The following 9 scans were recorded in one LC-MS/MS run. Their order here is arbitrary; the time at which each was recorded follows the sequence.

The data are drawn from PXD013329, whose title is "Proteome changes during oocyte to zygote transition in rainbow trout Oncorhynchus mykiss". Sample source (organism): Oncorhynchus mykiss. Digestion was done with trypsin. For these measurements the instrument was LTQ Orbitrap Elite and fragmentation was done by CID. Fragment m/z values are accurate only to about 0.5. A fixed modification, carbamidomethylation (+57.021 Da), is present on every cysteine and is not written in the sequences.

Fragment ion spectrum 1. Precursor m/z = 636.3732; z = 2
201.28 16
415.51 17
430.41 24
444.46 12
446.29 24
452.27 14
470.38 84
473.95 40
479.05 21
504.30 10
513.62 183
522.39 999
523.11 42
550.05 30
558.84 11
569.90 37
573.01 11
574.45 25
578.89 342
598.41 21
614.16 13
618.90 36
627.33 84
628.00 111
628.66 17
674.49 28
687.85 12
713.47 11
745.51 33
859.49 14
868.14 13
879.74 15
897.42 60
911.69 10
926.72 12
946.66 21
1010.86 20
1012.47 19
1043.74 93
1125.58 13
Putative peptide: DLPSNFKPIIK
Est. probability: 99%
Assigned peaks: 470.38 (y4) | 598.41 (y5) | 745.51 (y6) | 430.41 (y7^2) | 946.66 (y8) | 473.95 (y8^2) | 1043.74 (y9) | 522.39 (y9^2) | 578.89 (y10^2) | 674.49 (b6) | 513.62 (y9-H2O^2) | 569.90 (y10-H2O^2) | 627.33 (parent-H2O^2)
Eluted at 49.2 min

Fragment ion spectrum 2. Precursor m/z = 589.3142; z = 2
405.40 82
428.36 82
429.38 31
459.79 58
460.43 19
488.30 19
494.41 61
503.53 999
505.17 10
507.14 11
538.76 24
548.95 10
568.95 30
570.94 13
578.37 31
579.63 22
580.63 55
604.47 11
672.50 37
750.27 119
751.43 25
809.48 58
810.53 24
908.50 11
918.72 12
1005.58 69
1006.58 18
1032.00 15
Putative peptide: TAPVHEDAPLK
Est. probability: 99%
Assigned peaks: 428.36 (y4) | 672.50 (y6) | 809.48 (y7) | 405.40 (y7^2) | 1005.58 (y9) | 503.53 (y9^2) | 538.76 (y10^2) | 750.27 (b7) | 459.79 (b9^2) | 494.41 (y9-H2O^2) | 429.38 (y4 M+1) | 751.43 (b7 M+1) | 810.53 (y7 M+1) | 1006.58 (y9 M+1)
Eluted at 31.8 min

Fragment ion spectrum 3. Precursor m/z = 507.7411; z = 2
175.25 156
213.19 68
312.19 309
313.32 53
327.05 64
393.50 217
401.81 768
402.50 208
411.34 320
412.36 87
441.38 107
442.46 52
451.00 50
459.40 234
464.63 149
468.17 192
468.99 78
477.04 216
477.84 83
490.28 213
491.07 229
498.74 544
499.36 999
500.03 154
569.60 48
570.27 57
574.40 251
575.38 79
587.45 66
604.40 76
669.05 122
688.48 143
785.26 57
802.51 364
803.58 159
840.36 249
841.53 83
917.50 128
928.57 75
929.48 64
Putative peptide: PDNNYVHR
Est. probability: 99%
Assigned peaks: 175.25 (y1) | 312.19 (y2) | 411.34 (y3) | 574.40 (y4) | 688.48 (y5) | 802.51 (y6) | 401.81 (y6^2) | 917.50 (y7) | 459.40 (y7^2) | 213.19 (b2) | 441.38 (b4) | 604.40 (b5) | 840.36 (b7) | 498.74 (parent-H2O^2) | 412.36 (y3 M+1) | 575.38 (y4 M+1) | 803.58 (y6 M+1) | 841.53 (b7 M+1)
Eluted at 42.1 min

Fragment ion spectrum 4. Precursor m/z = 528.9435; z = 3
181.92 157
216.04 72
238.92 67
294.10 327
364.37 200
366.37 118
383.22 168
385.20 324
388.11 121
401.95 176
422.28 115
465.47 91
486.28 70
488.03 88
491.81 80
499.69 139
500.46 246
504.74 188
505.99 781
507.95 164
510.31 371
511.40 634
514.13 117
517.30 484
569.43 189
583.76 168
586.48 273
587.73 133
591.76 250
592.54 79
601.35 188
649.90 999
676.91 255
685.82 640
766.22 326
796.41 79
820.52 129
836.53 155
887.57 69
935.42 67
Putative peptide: SQAIHLDAYSNPLR
Est. probability: 99%
Assigned peaks: 385.20 (y3) | 586.48 (y5) | 294.10 (y5^2) | 820.52 (y7) | 935.42 (y8) | 685.82 (y12^2) | 216.04 (b2) | 836.53 (b8) | 500.46 (b9^2) | 569.43 (y5-NH3) | 401.95 (y7-H2O^2) | 383.22 (b7^2 or b4-NH3)
Eluted at 48.0 min

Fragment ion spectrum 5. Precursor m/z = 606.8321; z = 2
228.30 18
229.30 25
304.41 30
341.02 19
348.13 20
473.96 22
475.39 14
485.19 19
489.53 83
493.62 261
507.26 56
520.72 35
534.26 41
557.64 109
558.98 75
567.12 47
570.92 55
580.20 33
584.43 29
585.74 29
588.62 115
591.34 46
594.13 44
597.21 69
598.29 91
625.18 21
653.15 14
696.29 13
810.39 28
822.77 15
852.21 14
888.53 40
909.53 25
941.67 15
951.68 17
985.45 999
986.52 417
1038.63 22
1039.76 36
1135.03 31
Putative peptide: VKPSSEPAIER
Est. probability: 99%
Assigned peaks: 304.41 (y2) | 888.53 (y8) | 985.45 (y9) | 493.62 (y9^2) | 557.64 (y10^2) | 228.30 (b2) | 909.53 (b9) | 1038.63 (b10) | 986.52 (y9 M+1)
Eluted at 30.7 min

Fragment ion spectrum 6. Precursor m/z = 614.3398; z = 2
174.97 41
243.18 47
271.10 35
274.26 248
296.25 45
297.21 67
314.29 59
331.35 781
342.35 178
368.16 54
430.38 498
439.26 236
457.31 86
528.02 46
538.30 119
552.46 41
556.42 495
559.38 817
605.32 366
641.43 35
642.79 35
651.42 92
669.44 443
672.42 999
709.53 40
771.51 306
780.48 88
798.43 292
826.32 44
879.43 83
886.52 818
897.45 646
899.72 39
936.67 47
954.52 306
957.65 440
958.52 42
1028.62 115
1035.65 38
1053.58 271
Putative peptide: AGAAADVLEVGVR
Est. probability: 99%
Assigned peaks: 274.26 (y2) | 331.35 (y3) | 430.38 (y4) | 559.38 (y5) | 672.42 (y6) | 771.51 (y7) | 886.52 (y8) | 957.65 (y9) | 1028.62 (y10) | 271.10 (b4) | 342.35 (b5) | 457.31 (b6) | 556.42 (b7) | 669.44 (b8) | 798.43 (b9) | 897.45 (b10) | 954.52 (b11) | 1053.58 (b12) | 439.26 (b6-H2O) | 538.30 (b7-H2O) | 651.42 (b8-H2O) | 780.48 (b9-H2O) | 879.43 (b10-H2O) | 936.67 (b11-H2O) | 1035.65 (b12-H2O) | 243.18 (a4) | 641.43 (a8) | 605.32 (parent-H2O^2) | 958.52 (y9 M+1)
Eluted at 48.5 min

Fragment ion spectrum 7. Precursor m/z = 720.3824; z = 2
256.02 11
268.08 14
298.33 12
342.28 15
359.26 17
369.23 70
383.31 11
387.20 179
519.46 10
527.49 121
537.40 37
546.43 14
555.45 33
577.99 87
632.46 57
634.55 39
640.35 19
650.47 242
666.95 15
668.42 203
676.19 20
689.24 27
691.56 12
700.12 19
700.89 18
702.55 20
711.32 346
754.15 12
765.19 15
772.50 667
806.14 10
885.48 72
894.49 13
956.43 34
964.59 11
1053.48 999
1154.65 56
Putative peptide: ATLTPALPETFHAA
Est. probability: 99%
Assigned peaks: 772.50 (y7) | 885.48 (y8) | 956.43 (y9) | 1053.48 (y10) | 1154.65 (y11) | 577.99 (y11^2) | 634.55 (y12^2) | 387.20 (b4) | 555.45 (b6) | 668.42 (b7) | 369.23 (b4-H2O) | 537.40 (b6-H2O) | 650.47 (b7-H2O) | 527.49 (y10^2 or a6) | 711.32 (parent-H2O^2)
Eluted at 53.9 min

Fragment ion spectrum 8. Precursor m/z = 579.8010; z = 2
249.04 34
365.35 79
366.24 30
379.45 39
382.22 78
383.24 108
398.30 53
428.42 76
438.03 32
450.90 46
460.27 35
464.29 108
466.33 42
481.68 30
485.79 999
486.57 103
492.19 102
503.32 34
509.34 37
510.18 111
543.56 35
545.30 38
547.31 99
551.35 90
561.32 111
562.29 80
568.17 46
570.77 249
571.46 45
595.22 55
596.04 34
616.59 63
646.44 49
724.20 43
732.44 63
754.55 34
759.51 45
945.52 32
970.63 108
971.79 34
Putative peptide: GMPNLVESGVR
Est. probability: 99%
Assigned peaks: 547.31 (y5) | 646.44 (y6) | 759.51 (y7) | 970.63 (y9) | 485.79 (y9^2) | 551.35 (y10^2) | 382.22 (b4-H2O) | 383.24 (b4-NH3) | 595.22 (b6-NH3) | 570.77 (parent-H2O^2) | 971.79 (y9 M+1)
Eluted at 46.8 min

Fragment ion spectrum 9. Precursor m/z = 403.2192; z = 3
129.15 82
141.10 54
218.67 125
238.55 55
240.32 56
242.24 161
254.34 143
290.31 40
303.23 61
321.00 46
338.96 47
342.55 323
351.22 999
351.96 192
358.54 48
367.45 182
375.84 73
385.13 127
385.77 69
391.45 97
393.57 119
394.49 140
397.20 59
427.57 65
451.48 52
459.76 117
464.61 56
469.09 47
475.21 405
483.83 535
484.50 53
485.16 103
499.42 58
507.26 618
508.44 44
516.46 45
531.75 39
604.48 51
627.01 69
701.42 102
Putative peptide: KLPPAPENADR
Est. probability: 99%
Assigned peaks: 290.31 (y2) | 475.21 (y4) | 701.42 (y6) | 351.22 (y6^2) | 483.83 (y9^2) | 242.24 (b2) | 218.67 (b4^2) | 507.26 (b5) | 254.34 (b5^2) | 367.45 (b7^2) | 459.76 (b9^2) | 508.44 (b5 M+1)
Eluted at 30.9 min